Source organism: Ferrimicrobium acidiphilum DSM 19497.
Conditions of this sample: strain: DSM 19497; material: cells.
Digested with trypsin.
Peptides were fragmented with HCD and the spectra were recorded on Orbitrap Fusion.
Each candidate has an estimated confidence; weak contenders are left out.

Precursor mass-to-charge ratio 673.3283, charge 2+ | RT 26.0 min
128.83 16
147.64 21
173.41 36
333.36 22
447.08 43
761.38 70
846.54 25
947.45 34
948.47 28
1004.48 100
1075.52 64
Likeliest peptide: AAQAGWGEESLAR
Posterior probability: 90%
Could also be: nothing close
PTMs: none | Chemical formula: C57H88N18O20 | Error: -0.1 ppm | Intensity explained: 58% | Protein match: methylmalonate-semialdehyde dehydrogenase (CoA acylating) (bauC, A0A0D8FXH6)
Fragment ions: 761.38 = y7, 947.45 = y8, 1004.48 = y9, 1075.52 = y10